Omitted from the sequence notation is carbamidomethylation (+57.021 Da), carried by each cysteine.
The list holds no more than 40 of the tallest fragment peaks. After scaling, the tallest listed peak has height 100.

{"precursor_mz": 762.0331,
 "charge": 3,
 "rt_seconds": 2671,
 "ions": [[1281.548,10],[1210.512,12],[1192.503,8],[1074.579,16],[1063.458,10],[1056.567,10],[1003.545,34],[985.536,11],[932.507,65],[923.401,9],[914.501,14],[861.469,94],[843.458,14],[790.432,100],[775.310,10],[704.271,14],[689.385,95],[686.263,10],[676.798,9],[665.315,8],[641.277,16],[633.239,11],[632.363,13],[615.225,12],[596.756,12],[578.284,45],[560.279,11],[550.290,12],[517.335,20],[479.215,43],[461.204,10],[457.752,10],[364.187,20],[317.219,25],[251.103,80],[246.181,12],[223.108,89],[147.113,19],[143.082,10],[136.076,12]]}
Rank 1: SYLDVSEEGTEAAAATGDSIAVK
Match probability: 99%
Elemental formula: C96H154N24O40
Bond coverage: 17 of 22
Fragment annotation: {"imm(Y)": 136.076, "int(AA)": 143.082, "y1": 147.113, "a2": 223.108, "y2": 246.181, "b2": 251.103, "y3": 317.219, "b3": 364.187, "y10-H2O++": 457.752, "b4-H2O": 461.204, "b4": 479.215, "y5": 517.335, "a5": 550.290, "b5": 578.284, "y6": 632.363, "b6": 665.315, "y7": 689.385, "y8": 790.432, "y9-H2O": 843.458, "y9": 861.469, "y10-H2O": 914.501, "b8": 923.401, "y10": 932.507, "y11-H2O": 985.536, "y11": 1003.545, "y12-H2O": 1056.567, "b10-H2O": 1063.458, "y12": 1074.579, "b11-H2O": 1192.503, "b11": 1210.512, "b12": 1281.548}

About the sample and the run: The analysed material came from Homo sapiens. The sample was digested using trypsin. The data were collected using HCD fragmentation.